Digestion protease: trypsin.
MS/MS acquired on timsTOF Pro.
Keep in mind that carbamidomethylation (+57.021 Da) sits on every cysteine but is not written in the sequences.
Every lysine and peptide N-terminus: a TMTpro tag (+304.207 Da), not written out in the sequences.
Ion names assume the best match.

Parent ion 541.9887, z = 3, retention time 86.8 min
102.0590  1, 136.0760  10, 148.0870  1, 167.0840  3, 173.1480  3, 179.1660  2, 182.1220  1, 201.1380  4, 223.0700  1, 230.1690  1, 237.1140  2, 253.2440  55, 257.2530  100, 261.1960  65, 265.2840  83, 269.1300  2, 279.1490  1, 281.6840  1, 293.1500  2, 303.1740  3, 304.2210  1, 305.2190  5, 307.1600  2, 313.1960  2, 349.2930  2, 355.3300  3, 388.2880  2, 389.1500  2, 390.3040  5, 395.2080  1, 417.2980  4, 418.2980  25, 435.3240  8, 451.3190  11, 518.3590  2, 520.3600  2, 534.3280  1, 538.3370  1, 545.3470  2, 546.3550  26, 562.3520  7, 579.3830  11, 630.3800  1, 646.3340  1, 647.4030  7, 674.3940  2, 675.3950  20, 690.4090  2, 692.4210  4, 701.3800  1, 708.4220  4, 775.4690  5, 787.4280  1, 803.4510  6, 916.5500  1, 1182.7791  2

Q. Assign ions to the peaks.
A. y1 +K 451.32, y2 +Q 579.38, y3 +E 708.42, b1 +L 418.30, b2 +Q 546.36, b3 +E 675.40, b4 +Q 803.45, b5 +L 916.55, y2-NH3 562.35, y2-NH3 2+ 281.68, y3-H2O 690.41, a1 390.30, a2 518.36, a3 647.40

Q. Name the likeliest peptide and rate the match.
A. LQEQLEQK
Match confidence: almost certain

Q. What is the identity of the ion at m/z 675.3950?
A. That's b3 at m/z 675.3950, in other words the first 3 residues (LQE), charge 1+.

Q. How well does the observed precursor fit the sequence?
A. With a calculated m/z of 541.9902, the error comes to -2.8 ppm.

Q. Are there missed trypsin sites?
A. None present.

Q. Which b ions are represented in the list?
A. b1, b2, b3, b4 and b5.